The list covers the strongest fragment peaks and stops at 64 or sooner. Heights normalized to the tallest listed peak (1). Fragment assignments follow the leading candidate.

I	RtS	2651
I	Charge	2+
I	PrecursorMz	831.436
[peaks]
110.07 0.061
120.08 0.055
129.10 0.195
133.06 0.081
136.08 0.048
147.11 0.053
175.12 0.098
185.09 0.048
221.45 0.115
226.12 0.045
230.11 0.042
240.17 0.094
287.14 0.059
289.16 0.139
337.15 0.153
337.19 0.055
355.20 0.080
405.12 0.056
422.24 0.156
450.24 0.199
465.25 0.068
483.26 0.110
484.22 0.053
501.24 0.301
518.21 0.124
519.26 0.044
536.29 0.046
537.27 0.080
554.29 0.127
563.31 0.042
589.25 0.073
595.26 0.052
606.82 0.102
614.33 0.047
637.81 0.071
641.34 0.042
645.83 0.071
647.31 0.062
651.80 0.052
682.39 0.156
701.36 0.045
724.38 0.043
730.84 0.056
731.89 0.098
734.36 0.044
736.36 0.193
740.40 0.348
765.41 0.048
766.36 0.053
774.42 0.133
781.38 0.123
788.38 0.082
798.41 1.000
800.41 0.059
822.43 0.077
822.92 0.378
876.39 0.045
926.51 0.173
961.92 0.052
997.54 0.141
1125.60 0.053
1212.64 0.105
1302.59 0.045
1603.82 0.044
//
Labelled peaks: y1 at 133.06 | y2 at 289.16 | y4 at 501.24 | y5 at 614.33 | y6 at 701.36 | y7 at 798.41 | y8 at 926.51 | y9 at 997.54 | y10 at 1125.60 | y10²⁺ at 563.31 | y11 at 1212.64 | y11²⁺ at 606.82 | y14²⁺ at 740.40 | b4 at 337.15 | b5 at 450.24 | b6 at 537.27 | b8 at 736.36 | b15²⁺ at 765.41 | y4-NH3 at 484.22 | y7-NH3 at 781.38 | y10-H2O²⁺ at 554.29 | y14-NH3²⁺ at 731.89 | b6-H2O at 519.26 | b7-H2O at 647.31 | a5 at 422.24 | p-H2O²⁺ at 822.43 | p-NH3²⁺ at 822.92 | int. PS at 185.09 | int. APG at 226.12 | int. SQA at 287.14 | int. PGLS at 355.20 | int. PGLSQ at 483.26
Leading candidate: (pyro)-QAPGLSQAKPSLPDRN, confident, 99%
Modified residues: cyclisation to pyroglutamate on the N-terminus
Elemental formula: C71H116N22O24
Intensity explained: 67%
Backbone bonds with an ion: 12 of 15
From protein: SURP and G-patch domain-containing protein 2 (SUGP2, Q8IX01)
Position in protein: 716-731
Protein's organism: Homo sapiens
Observed mass: 1660.857 Da

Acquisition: The sample derives from Homo sapiens. Sample conditions: material: bladder tissue; method: LC-MS/MS, Q Exactive HF. Fragmentation type: HCD.